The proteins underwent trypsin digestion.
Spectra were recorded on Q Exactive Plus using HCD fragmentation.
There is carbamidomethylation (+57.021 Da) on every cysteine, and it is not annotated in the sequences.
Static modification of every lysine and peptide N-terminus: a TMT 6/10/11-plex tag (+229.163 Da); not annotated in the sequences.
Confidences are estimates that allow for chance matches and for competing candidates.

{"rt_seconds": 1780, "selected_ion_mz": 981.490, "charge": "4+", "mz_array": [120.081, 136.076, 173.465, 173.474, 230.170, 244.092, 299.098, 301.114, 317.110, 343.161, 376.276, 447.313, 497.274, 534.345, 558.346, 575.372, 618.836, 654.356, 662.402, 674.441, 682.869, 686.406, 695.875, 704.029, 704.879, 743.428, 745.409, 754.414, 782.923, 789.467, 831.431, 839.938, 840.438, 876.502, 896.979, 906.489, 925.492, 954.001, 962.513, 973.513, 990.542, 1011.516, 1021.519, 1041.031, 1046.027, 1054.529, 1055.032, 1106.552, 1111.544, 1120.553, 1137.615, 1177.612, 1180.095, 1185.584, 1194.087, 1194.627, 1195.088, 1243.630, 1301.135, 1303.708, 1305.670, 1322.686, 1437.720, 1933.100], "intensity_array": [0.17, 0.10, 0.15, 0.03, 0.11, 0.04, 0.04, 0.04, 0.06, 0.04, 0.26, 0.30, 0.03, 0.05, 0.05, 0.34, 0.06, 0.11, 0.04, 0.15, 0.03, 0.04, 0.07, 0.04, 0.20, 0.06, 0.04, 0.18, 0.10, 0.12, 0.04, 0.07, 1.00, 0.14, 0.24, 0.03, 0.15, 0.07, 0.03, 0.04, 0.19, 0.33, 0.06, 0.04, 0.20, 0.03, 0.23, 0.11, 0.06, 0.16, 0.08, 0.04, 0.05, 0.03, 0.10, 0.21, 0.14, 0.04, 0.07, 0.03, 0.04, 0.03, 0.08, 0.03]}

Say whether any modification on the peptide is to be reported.
No, none.

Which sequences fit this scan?
GGPQRPGQTGAATVGDIGGDSMFVDQGFNSDVQAK (very strong)

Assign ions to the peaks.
{"120.081": "Imm-F", "230.170": "whole tag", "244.092": "int(DQ)", "299.098": "int(NSD-H2O)", "301.114": "int(DQG)", "317.110": "int(NSD)", "343.161": "int(VDQ)", "376.276": "y1", "447.313": "y2", "558.346": "y3-NH3", "575.372": "y3", "618.836": "b11++", "654.356": "b12++", "674.441": "y4", "695.875": "b13-H2O++", "704.879": "b13++", "745.409": "b14-H2O++", "754.414": "b14++", "782.923": "b15++", "789.467": "y5", "831.431": "b16-H2O++", "840.438": "b16++", "876.502": "y6", "896.979": "b17++", "925.492": "b18++", "954.001": "b19++", "973.513": "y7-NH3", "990.542": "y7", "1011.516": "b20++", "1046.027": "b21-H2O++", "1055.032": "b21++", "1111.544": "b22-H2O++", "1120.553": "b22++", "1137.615": "y8", "1177.612": "y9-NH3", "1194.087": "b23++", "1194.627": "y9", "1243.630": "b24++", "1301.135": "b25++", "1305.670": "y10-NH3", "1322.686": "y10", "1437.720": "y11"}

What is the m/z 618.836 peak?
It is b11++ at m/z 618.836: the first 11 residues (GGPQRPGQTGA), charge 2+.